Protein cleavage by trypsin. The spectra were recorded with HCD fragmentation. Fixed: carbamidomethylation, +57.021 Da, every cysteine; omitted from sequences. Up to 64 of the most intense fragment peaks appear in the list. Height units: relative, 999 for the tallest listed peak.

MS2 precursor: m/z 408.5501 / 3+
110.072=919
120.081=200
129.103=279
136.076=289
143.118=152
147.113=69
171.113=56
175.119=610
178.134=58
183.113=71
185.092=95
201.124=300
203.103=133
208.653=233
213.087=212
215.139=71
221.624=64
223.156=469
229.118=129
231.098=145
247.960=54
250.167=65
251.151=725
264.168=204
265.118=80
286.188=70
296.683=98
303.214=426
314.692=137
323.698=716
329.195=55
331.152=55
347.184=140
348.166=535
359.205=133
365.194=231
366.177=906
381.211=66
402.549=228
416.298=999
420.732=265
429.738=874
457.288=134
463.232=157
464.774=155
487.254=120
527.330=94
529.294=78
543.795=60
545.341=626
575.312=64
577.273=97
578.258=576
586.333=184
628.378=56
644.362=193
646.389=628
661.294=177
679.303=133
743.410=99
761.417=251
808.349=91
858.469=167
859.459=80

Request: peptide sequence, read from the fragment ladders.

Charge 3+ and m/z 408.5501 put the neutral mass of the precursor at 1222.628 Da.

y series, C-terminal end first, starting from the mass of water plus a proton (19.018):
y1 175.119: +156.101 = R
y2 303.214: +128.095 = K
y3 416.298: +113.084 = L/I
y4 545.341: +129.043 = E
y5 646.389: +101.048 = T
y6 761.417: +115.028 = D
y7 858.469: +97.052 = P
Mass difference, last y ion to MH+: 365.17 = a gap, not read here

The b ions, taken from the N-terminus, build up from a proton (1.007):
b2 251.151: +250.144 = tentatively H + L/I, order unknown
b3 366.177: +115.026 = maybe D
b4 463.232: +97.055 = P
b5 578.258: +115.026 = D
b6 679.303: +101.045 = T
b7 808.349: +129.046 = E
Gap from the last b ion to MH+ - H2O: 397.28 = a gap, not read here

So far the sequence reads [250.144 Da][115.026 Da]PDTELKR, with masses in place of the unread parts. Read L as L or I.

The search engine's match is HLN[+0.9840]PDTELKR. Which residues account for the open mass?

250.144 Da is HL, whose residues add up to 250.143.
115.026 Da is N[+0.9840], whose residues add up to 115.027.
Total: 1222.631 Da calculated, 1222.628 Da from the precursor.

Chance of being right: 99%
Annotated peaks:
imm H: 110.072
y1: 175.119
internal-N[+0.9840]P-CO: 185.092
internal-LN[+0.9840]-CO: 201.124
internal-TE-CO: 203.103
y3(2+): 208.653
internal-N[+0.9840]P: 213.087
a2: 223.156
internal-LN[+0.9840]: 229.118
internal-TE: 231.098
b2: 251.151
y4-H2O(2+): 264.168
y2-NH3: 286.188
y2: 303.214
y5-H2O(2+): 314.692
y5(2+): 323.698
b6-H2O(2+): 331.152
b3-H2O: 348.166
b3: 366.177
y6(2+): 381.211
prec-H2O(3+): 402.549
y3: 416.298
y7-H2O(2+): 420.732
y7(2+): 429.738
b4: 463.232
y8(2+): 487.254
y4-H2O: 527.330
y9(2+): 543.795
y4: 545.341
b5: 578.258
y5-H2O: 628.378
y5: 646.389
b6-H2O: 661.294
b6: 679.303
y6-H2O: 743.410
y6: 761.417
b7: 808.349
y7: 858.469